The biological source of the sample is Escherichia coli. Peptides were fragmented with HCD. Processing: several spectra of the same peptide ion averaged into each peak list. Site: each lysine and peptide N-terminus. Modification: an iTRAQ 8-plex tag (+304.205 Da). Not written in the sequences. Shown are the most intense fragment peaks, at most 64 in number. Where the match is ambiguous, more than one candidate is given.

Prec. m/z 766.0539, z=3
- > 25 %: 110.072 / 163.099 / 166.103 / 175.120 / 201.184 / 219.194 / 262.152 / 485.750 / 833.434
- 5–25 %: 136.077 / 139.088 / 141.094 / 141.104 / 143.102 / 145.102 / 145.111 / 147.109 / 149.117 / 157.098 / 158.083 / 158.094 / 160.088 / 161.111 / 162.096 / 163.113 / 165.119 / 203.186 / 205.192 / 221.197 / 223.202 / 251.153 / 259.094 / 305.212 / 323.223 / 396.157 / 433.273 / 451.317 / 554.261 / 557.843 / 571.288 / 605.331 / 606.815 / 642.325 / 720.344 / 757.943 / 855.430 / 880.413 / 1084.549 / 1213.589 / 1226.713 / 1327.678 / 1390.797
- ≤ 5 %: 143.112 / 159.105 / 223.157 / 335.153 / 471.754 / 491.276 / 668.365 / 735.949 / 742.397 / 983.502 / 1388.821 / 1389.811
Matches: {"QGDDLHIETQNVAPPDSR": "99%"}
Molecular formula: C89[13C]7H154N29[15N]O35; Bond coverage: 13 of 17; Source protein: Zinc chaperone YeiR (yeiR, P33030); Taxon: Escherichia coli
Assignments:
mz,ion
175.12,y(1)
262.15,y(2)
571.29,y(5)
642.33,y(6)
855.43,y(8)
983.50,y(9)
1084.55,y(10)
1213.59,y(11)
433.27,b(1)
605.33,b(3)
720.34,b(4)
833.43,b(5)
485.75,b(6)(2+)
606.82,b(8)(2+)
158.09,y(1)-NH3
554.26,y(5)-NH3
223.16,int(LH-CO)
251.15,int(LH)
110.07,imm H
305.21,intact tag